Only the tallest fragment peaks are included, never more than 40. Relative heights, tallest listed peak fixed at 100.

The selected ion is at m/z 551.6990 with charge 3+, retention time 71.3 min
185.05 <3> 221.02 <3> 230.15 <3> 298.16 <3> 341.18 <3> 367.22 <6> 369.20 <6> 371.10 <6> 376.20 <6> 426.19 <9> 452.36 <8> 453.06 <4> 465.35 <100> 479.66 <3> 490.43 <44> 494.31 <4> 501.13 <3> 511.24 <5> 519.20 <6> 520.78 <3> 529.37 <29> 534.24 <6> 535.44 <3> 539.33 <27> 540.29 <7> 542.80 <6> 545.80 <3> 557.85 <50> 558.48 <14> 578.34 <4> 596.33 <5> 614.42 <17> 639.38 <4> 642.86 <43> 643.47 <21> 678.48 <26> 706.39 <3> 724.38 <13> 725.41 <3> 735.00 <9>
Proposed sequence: LALAGIGQPVK[TMT6plex]K[TMT6plex]
Reliability: secure
Modified residues: a TMT 6/10/11-plex tag on K11 and a TMT 6/10/11-plex tag on K12 | Elemental formula: C71[13C]8H139N17[15N]2O18 | Calculated monoisotopic mass: 1652.0755 Da | Error: -0.2 ppm | Share of listed intensity explained: 80% | Cleavages seen: 8 of 11 | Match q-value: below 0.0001 | Protein match: Targeting protein for Xklp2 (TPX2, Q9ULW0) | Position in protein: 238-249 | Residues whose order the peaks leave open: L1-A2, P9-K11
Interpreted peaks: 376.20 y1, 465.35 y4 2+, 529.37 y5 2+, 557.85 y6 2+, 614.42 y7 2+, 642.86 y8 2+, 678.48 y9 2+, 735.00 y10 2+, 490.43 y10 3+, 185.05 b2, 298.16 b3, 369.20 b4, 426.19 b5, 539.33 b6, 596.33 b7, 724.38 b8, 639.38 b11 2+, 578.34 b7-H2O, 706.39 b8-H2O, 341.18 a4, 540.29 b6 isotope, 725.41 b8 isotope

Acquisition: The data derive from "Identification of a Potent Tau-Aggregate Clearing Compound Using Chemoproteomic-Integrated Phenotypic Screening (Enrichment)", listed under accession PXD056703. The sample is from Homo sapiens. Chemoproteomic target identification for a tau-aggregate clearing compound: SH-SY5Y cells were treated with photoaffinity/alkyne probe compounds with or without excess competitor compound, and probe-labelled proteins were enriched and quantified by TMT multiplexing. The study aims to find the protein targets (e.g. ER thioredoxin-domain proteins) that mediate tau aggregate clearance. The sample: strain: SH-SY5Y; material: cell lysate; extract: streptavidin enrichment of probe-labelled proteins. Peptides were generated by digestion with trypsin. Fragmentation by CID; spectra measured on Orbitrap Fusion Lumos. Expect fragment mass errors of up to 0.5 m/z.